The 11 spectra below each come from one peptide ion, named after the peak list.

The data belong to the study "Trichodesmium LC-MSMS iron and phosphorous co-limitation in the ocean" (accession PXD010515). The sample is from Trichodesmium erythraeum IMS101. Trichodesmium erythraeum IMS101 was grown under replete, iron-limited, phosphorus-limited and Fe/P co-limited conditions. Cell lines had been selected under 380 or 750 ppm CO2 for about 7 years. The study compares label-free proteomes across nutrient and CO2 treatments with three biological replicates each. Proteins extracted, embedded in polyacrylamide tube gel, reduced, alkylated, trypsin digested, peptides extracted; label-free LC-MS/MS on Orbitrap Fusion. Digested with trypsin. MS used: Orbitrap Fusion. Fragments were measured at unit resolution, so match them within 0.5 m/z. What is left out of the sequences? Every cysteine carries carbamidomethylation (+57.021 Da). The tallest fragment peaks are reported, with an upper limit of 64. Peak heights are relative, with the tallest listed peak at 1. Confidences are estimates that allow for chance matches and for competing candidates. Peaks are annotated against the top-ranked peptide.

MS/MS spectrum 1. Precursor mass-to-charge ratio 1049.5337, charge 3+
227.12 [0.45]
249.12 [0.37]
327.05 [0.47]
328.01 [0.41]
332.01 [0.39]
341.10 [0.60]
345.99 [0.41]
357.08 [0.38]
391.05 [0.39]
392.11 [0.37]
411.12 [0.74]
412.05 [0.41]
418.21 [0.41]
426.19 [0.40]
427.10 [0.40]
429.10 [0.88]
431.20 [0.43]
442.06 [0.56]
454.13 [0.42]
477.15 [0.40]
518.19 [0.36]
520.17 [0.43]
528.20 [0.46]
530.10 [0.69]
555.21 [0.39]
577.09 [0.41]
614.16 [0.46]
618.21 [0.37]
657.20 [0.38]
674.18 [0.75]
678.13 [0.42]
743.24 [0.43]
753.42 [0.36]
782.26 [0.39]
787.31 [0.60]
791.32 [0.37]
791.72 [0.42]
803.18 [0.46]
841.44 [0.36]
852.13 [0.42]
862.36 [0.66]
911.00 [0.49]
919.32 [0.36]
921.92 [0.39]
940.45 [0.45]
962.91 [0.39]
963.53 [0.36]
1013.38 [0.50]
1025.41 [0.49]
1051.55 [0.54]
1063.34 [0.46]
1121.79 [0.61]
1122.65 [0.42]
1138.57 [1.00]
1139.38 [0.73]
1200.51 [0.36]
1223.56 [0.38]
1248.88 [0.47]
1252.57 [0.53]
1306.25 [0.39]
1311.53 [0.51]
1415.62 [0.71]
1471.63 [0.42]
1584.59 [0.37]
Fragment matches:
429.10: y_4
530.10: y_5 +T
674.18: y_7 +GS
862.36: y_9 +TS
1025.41: y_10 +Y
1138.57: y_11 +I
1471.63: y_14 +GYI
1584.59: y_15 +L
962.91: y_18(2+) +PEN
1013.38: y_19(2+) +T
1063.34: y_20(2+) +V
678.13: b_6
791.32: b_7 +L
782.26: b_15(2+)
411.12: y_4-H2O
249.12: a_2
1139.38: y_11 13C
Suggested sequence: EFSTVNLSSGVTPENLGYIIYTSGSTGKPK, 0.90
Theoretical neutral mass: 3145.5819 Da | Matched intensity: 32% | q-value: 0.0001 | Order not fixed by the main ion series: E1-N6, S8-G10, P13-N15, G17-I19, T22-S23, G24-S25, G27-K30

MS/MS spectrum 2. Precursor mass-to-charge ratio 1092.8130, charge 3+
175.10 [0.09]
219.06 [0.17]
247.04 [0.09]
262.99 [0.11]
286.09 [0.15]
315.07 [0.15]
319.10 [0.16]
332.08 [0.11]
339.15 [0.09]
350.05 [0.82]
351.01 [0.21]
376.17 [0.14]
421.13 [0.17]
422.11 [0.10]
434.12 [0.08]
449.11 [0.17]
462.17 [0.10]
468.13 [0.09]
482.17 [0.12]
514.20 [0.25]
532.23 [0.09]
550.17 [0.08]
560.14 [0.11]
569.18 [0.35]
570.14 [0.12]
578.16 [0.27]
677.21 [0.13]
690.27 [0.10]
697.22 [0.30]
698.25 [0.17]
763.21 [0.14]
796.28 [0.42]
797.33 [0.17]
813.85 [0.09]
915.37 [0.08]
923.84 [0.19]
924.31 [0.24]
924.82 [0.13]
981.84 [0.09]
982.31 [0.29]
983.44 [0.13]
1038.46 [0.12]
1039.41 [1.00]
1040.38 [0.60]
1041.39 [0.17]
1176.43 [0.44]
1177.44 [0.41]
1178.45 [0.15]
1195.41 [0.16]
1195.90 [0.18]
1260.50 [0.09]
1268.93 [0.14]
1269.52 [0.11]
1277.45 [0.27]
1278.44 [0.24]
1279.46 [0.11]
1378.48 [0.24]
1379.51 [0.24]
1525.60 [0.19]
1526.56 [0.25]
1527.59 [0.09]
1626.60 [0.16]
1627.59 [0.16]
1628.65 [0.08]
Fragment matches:
175.10: y_1 +R
319.10: y_3 +GS
482.17: y_4 +Y
569.18: y_5 +S
697.22: y_6 +Q
796.28: y_7 +V
982.31: y_8 +W
1039.41: y_9 +G
1176.43: y_10 +H
1277.45: y_11 +T
1378.48: y_12 +T
1525.60: y_13 +F
763.21: y_13(2+)
1626.60: y_14 +T
813.85: y_14(2+)
924.31: y_16(2+) +GY
981.84: y_17(2+) +D
1038.46: y_18(2+) +L
1195.41: y_21(2+) +GEQ
1268.93: y_22(2+) +F
350.05: b_3 +SDM[Oxidation]
449.11: b_4 +V
578.16: b_5 +E
1260.50: y_11-NH3
332.08: b_3-H2O
560.14: b_5-H2O
351.01: b_3 13C
570.14: y_5 13C
698.25: y_6 13C
797.33: y_7 13C
983.44: y_8 13C
1040.38: y_9 13C
1177.44: y_10 13C
1278.44: y_11 13C
1379.51: y_12 13C
1627.59: y_14 13C
Suggested sequence: SDM[Oxidation]VEYFGEQLDGYTFTTHGWVQSYGSR, 0.99
Theoretical neutral mass: 3275.4142 Da | Matched intensity: 71% | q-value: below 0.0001 | Order not fixed by the main ion series: S1-M3, G8-Q10, G13-Y14, G26-S27

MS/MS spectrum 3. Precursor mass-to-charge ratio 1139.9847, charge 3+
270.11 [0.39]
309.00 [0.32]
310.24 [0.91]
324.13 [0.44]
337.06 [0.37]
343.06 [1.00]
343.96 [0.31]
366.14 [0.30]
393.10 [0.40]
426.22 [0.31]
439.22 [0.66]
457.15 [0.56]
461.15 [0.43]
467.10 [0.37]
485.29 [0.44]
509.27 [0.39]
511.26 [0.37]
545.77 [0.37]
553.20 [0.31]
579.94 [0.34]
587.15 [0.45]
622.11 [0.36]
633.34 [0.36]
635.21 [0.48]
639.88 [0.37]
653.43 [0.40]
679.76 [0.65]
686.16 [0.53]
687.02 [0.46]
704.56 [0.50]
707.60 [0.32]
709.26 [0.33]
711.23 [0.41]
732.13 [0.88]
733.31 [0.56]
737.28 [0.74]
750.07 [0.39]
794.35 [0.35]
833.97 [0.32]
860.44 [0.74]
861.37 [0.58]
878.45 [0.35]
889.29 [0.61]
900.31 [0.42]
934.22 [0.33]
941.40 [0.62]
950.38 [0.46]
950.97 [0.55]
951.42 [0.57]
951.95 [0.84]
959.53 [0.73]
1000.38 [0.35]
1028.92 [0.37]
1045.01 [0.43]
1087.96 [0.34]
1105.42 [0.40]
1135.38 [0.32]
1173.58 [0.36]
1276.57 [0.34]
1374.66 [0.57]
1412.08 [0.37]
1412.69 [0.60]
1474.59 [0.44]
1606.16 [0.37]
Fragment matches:
635.21: y_5
732.13: y_6 +P
860.44: y_7 +K
959.53: y_8 +V
1474.59: y_13
950.97: y_17(2+)
1105.42: y_20(2+) +VPL
1276.57: y_23(2+) +IND
485.29: b_5
737.28: y_20(3+) or b_8-NH3
1173.58: y_10 or b_23(2+)
Suggested sequence: LGNSLIGVIINDVPLPAQETVTTLVKPFLEAR, 0.90
Theoretical neutral mass: 3416.9283 Da | Matched intensity: 20% | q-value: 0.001 | Order not fixed by the main ion series: L1-L5, I6-I9, I10-D12, V13-L15, P16-E19, T20-L24, F28-R32

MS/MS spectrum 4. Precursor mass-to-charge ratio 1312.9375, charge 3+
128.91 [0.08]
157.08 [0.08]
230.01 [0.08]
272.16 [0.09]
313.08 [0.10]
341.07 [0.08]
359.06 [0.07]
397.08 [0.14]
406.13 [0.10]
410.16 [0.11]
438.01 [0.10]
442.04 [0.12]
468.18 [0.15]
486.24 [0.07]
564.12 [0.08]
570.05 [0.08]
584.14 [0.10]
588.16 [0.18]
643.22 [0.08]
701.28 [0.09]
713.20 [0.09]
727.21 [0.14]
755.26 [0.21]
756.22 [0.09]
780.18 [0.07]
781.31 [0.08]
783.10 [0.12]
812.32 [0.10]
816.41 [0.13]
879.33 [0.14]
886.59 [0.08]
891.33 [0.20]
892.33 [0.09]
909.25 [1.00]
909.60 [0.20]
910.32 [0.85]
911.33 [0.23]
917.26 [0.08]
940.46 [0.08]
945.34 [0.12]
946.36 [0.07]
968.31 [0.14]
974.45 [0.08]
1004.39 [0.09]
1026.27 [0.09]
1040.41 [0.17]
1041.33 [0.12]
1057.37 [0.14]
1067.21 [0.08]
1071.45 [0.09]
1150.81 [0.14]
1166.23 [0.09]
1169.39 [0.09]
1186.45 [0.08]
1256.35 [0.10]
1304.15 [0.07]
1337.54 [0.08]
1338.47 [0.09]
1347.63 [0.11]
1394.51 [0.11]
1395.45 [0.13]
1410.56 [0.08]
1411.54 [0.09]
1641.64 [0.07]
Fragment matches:
397.08: y_3 +SYK
468.18: y_4 +A
755.26: y_7 +GTE
812.32: y_8 +G
909.25: y_9 +P
1040.41: y_10 +M
1337.54: y_13 +PSL
230.01: b_2 +TK
945.34: b_9
128.91: y_1-H2O
891.33: y_9-H2O
974.45: a_10
1394.51: y_14 or y_28(2+)
756.22: y_7 13C
946.36: b_9 13C
1041.33: y_10 13C
Suggested sequence: TKDLESTGLGFM[Oxidation]GM[Oxidation]GVSGGEEGALWGPSLMPGGTEASYK, 0.85 / none of these, 0.15
Theoretical neutral mass: 3935.7904 Da | Matched intensity: 33% | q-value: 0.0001 | Order not fixed by the main ion series: T1-K2, D3-L9, G10-G26, P27-L29, G33-E35, S37-K39

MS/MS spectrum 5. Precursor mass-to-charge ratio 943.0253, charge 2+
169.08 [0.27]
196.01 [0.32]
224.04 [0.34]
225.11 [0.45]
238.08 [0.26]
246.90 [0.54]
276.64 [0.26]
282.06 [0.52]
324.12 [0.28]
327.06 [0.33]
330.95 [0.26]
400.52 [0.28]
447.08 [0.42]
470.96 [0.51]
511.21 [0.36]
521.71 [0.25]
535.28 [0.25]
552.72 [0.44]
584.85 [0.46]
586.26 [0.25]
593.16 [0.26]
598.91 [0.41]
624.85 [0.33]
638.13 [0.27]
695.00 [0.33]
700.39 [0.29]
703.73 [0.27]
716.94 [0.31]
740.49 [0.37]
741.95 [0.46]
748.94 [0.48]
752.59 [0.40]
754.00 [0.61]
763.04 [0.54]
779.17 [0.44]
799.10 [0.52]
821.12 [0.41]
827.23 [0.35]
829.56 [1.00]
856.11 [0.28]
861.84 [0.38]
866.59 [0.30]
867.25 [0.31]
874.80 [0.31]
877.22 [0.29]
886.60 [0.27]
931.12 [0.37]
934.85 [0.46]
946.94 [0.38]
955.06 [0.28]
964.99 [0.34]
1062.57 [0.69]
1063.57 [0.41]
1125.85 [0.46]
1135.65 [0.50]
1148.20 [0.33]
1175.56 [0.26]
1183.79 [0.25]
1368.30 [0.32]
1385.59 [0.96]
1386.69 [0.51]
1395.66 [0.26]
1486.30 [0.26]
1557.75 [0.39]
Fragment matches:
586.26: y_5
1062.57: y_9
1175.56: y_10 +L
1385.59: y_12 +PL
779.17: y_14(2+) +GN
700.39: y_6-NH3
224.04: b_2-H2O
225.11: b_2-NH3
934.85: parent-NH3(2+)
1063.57: y_9 13C
1386.69: y_12 13C
Suggested sequence: QLSGNPLLLTMMAILNR, 0.90
Theoretical neutral mass: 1884.0325 Da | Matched intensity: 21% | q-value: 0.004 | Order not fixed by the main ion series: Q1-S3, G4-N5, P6-L7, L9-M12, A13-R17

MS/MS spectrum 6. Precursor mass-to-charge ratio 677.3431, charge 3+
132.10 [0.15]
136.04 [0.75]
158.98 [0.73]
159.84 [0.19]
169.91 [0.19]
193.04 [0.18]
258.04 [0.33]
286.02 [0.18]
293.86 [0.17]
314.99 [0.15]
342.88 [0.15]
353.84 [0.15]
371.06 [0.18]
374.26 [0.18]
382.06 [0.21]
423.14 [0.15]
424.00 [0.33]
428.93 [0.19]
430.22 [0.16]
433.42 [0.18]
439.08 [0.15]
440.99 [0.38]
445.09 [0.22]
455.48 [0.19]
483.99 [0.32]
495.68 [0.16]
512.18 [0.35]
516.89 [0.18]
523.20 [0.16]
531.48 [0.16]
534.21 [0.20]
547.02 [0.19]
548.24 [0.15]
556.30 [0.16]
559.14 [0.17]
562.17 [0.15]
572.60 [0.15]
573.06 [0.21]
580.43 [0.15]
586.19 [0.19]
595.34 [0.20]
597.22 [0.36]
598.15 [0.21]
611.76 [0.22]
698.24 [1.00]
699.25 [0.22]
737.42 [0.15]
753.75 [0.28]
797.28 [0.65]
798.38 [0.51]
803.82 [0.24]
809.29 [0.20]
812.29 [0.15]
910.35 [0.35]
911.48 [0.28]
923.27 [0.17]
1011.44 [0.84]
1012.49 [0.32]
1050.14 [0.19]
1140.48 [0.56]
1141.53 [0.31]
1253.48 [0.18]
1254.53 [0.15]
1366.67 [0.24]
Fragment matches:
440.99: y_3 +HER
512.18: y_4 +A
698.24: y_5 +W
797.28: y_6 +V
910.35: y_7 +I
1011.44: y_8 +T
1140.48: y_9 +E
1253.48: y_10 +I
1366.67: y_11 +L
812.29: y_13(2+) +QE
286.02: y_2-H2O
423.14: y_3-H2O
193.04: a_2
136.04: immonium Y
158.98: immonium W
699.25: y_5 13C
1012.49: y_8 13C
1141.53: y_9 13C
1254.53: y_10 13C
Suggested sequence: GYWQELIETIVWAHER, 0.99
Theoretical neutral mass: 2029.0058 Da | Matched intensity: 46% | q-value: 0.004 | Order not fixed by the main ion series: G1-W3, Q4-E5, H14-R16

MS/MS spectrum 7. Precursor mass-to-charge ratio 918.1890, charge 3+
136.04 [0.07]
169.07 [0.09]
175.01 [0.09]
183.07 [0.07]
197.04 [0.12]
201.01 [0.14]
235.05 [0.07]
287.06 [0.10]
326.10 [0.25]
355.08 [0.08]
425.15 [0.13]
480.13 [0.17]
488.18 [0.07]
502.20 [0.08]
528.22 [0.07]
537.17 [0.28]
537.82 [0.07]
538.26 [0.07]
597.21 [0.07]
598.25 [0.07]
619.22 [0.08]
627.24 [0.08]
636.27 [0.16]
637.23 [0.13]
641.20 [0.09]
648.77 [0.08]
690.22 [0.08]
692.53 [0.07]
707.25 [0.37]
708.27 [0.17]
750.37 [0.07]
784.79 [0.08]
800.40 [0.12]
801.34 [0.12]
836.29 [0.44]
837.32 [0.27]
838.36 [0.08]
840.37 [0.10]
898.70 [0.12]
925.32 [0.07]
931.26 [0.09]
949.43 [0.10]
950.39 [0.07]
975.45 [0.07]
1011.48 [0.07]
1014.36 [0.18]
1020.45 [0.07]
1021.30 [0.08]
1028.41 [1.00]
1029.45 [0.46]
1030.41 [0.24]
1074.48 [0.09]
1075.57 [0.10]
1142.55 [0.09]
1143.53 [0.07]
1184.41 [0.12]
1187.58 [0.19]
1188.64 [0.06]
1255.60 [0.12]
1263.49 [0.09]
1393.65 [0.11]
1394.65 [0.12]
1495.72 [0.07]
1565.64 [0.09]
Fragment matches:
175.01: y_1 +R
598.25: y_5
800.40: y_7 +AM
931.26: y_8 +M
1028.41: y_9 +P
1565.64: y_14
840.37: y_15(2+) +L
1020.45: y_18(2+) +TFL
1074.48: b_10
537.82: b_10(2+)
1187.58: b_11 +L
692.53: b_13(2+) +PV
1495.72: b_14-NH3
1029.45: y_9 13C
1188.64: b_11 13C
Suggested sequence: LVDKLGSTFLLPVEVIPMAMNPVIR, 0.90
Theoretical neutral mass: 2751.5431 Da | Matched intensity: 31% | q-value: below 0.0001 | Order not fixed by the main ion series: L1-S7, T8-L10, P12-V13, E14-I16, A19-M20, N21-I24

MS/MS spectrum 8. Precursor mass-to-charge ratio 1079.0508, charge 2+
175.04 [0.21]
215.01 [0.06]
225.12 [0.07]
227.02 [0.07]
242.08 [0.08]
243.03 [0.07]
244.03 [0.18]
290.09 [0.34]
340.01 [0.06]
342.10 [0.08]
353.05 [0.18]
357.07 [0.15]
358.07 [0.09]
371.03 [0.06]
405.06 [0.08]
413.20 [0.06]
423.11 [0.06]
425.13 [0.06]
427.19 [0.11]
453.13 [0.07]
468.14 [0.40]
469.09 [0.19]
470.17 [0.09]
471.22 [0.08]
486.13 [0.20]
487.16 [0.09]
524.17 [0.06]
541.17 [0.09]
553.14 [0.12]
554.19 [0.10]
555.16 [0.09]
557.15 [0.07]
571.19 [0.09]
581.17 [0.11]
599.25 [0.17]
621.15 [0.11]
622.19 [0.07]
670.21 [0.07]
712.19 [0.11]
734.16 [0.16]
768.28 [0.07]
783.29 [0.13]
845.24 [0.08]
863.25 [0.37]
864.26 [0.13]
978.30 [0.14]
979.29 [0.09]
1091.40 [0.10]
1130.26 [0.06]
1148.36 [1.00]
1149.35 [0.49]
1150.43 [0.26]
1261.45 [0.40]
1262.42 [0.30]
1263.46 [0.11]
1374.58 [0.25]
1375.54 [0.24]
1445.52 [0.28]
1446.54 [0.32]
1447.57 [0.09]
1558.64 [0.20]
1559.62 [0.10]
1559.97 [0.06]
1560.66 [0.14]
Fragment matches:
175.04: y_1 +R
290.09: y_2 +D
405.06: y_3 +D
621.15: y_5 +SE
734.16: y_6 +L
863.25: y_7 +E
978.30: y_8 +D
1091.40: y_9 +L
1148.36: y_10 +G
1261.45: y_11 +L
1374.58: y_12 +I
1445.52: y_13 +A
1558.64: y_14 +I
243.03: b_2 +EL
371.03: b_3 +Q
486.13: b_4 +D
599.25: b_5 +I
712.19: b_6 +I
783.29: b_7 +A
845.24: y_7-H2O
1130.26: y_10-H2O
225.12: b_2-H2O
353.05: b_3-H2O
468.14: b_4-H2O
581.17: b_5-H2O
215.01: a_2
571.19: a_5
864.26: y_7 13C
979.29: y_8 13C
1149.35: y_10 13C
1262.42: y_11 13C
1375.54: y_12 13C
1559.62: y_14 13C
Suggested sequence: ELQDIIAILGLDELSEDDR, 0.99
Theoretical neutral mass: 2156.0849 Da | Matched intensity: 68% | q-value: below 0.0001 | Order not fixed by the main ion series: E1-L2, S15-E16

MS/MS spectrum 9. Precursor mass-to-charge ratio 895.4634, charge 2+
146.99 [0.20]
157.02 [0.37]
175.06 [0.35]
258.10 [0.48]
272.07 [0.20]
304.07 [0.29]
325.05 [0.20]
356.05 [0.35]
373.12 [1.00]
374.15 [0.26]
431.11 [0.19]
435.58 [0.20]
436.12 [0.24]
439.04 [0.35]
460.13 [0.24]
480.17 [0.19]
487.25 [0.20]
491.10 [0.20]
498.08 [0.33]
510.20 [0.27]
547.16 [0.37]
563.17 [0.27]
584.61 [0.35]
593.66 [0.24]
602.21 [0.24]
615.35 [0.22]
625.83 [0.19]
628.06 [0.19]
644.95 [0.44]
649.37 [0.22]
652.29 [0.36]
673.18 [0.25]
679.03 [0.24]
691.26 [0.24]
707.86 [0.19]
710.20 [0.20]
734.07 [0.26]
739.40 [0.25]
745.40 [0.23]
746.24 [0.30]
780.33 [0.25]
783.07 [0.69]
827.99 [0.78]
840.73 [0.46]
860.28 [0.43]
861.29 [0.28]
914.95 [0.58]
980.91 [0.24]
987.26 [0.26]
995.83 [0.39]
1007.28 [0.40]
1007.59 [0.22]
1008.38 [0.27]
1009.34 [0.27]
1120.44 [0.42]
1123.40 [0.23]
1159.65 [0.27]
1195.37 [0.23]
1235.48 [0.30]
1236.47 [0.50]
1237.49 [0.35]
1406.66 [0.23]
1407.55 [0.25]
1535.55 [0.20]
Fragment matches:
175.06: y_1 +R
373.12: y_3 +PT
745.40: y_6 +CVI
860.28: y_7 +D
1007.28: y_8 +F
1120.44: y_9 +L
1235.48: y_10 +D
356.05: y_3-NH3
652.29: b_7-H2O
157.02: a_2
374.15: y_3 13C
861.29: y_7 13C
Suggested sequence: AIAEGIDLFDCVIPTR, 0.90
Theoretical neutral mass: 1788.9080 Da | Matched intensity: 24% | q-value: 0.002 | Order not fixed by the main ion series: A1-I6, C11-I13, P14-T15

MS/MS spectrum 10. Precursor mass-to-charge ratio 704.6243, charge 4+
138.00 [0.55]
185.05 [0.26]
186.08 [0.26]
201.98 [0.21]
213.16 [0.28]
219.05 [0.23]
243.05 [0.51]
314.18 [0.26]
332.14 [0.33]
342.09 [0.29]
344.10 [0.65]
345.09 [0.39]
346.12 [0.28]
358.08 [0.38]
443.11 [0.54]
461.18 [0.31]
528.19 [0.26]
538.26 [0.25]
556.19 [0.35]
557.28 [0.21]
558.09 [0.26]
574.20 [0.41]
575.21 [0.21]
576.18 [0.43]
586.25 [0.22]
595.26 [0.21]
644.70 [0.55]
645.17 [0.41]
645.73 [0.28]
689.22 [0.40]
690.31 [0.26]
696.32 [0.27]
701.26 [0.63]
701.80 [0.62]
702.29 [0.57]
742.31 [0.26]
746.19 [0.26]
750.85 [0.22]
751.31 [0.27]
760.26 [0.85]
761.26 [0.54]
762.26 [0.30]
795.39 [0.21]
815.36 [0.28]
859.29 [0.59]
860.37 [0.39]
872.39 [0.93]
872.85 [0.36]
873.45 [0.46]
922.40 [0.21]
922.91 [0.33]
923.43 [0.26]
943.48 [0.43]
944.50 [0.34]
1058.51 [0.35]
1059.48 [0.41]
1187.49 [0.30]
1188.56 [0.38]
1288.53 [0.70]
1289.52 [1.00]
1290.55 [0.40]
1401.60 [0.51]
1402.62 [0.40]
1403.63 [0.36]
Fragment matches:
461.18: y_4
574.20: y_5 +L
702.29: y_6 +K
815.36: y_7 +L
872.39: y_8 +G
943.48: y_9 +A
1058.51: y_10 +D
1288.53: y_12 +TE
644.70: y_12(2+)
1401.60: y_13 +I
701.26: y_13(2+)
751.31: y_14(2+) +V
922.91: y_18(2+)
219.05: b_2 +AM[Oxidation]
576.18: b_5 +LED
689.22: b_6 +I
760.26: b_7 +A
859.29: b_8 +V
201.98: b_2-NH3
558.09: b_5-H2O
332.14: y_3 or b_3
443.11: b_4-H2O or y_4-H2O
1187.49: y_11 or b_12
761.26: b_7 13C
860.37: b_8 13C
1402.62: y_13 13C
Suggested sequence: AM[Oxidation]LEDIAVLTGGQVITEDAGLKLENAK, 0.99
Theoretical neutral mass: 2814.4685 Da | Matched intensity: 47% | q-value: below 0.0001 | Order not fixed by the main ion series: A1-M2, L3-D5, T10-Q13, T16-E17, E24-K27

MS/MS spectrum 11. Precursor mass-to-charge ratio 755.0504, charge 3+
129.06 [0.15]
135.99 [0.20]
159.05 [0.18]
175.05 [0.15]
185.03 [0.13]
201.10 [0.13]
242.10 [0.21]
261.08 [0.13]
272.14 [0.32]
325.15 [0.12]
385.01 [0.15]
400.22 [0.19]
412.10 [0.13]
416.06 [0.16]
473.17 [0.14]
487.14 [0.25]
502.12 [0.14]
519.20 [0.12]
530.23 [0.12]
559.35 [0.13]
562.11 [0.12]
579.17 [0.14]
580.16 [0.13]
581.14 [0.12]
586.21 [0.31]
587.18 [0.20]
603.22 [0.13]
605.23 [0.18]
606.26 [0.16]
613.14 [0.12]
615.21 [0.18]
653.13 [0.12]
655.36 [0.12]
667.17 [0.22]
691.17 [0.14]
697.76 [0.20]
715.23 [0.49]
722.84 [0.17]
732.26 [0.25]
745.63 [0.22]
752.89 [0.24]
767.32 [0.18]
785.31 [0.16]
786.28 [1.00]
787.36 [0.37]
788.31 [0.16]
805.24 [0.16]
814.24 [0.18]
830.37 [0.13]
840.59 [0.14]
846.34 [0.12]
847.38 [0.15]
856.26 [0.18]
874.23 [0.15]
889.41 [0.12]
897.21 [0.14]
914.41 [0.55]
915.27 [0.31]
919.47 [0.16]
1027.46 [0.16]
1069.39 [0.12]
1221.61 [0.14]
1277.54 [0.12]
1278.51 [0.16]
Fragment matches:
175.05: y_1 +R
272.14: y_2 +P
400.22: y_3 +Q
487.14: y_4 +S
586.21: y_5 +V
715.23: y_6 +E
786.28: y_7 +A
914.41: y_8 +Q
1027.46: y_9 +L
846.34: y_15(2+)
1277.54: y_12-H2O
1278.51: y_12-NH3
830.37: b_15-H2O(2+)
889.41: y_16(2+) or b_16(2+)
787.36: y_7 13C
915.27: y_8 13C
Suggested sequence: EDKLSTFFGPNLQAEVSQPR, 0.99
Theoretical neutral mass: 2262.1281 Da | Matched intensity: 39% | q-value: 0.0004 | Order not fixed by the main ion series: E1-S5, T6-N11